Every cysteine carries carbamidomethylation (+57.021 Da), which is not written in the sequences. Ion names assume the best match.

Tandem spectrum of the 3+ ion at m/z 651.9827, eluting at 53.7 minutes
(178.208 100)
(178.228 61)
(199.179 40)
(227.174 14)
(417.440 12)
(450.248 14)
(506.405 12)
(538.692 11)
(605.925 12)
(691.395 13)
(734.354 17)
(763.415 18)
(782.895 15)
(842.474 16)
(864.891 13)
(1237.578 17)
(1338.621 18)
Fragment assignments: a2 = 199.179; b2 = 227.174; y4 = 450.248; y6 = 763.415; y10 = 1237.578; y11 = 1338.621
Call: IICTGATSEEEAK(gg)FGAR
Certainty: fairly high, 90%
Modifications: a diglycine remnant of ubiquitin on K13 | Formula: C81H132N24O30S | Mass error: +0.0 ppm | Share of listed intensity explained: 30% | Backbone bonds with an ion: 5 of 16 | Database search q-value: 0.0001 | Protein match: TATA box-binding protein-like 1 (TBPL1, P62380) | Species: Homo sapiens | Order taken from the database: C3-A6, S8-E11, A12-K13, F14-R17

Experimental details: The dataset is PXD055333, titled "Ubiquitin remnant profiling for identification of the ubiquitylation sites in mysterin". The sample is from Homo sapiens. Conditions of this sample: strain: HEK293T; material: cells; genotype: mysterin RING finger mutant (H4014N) overexpression; extract: K-ε-GG ubiquitin remnant peptide enrichment. Proteins were digested with trypsin. Note that the data were acquired on Orbitrap Fusion Lumos with HCD fragmentation.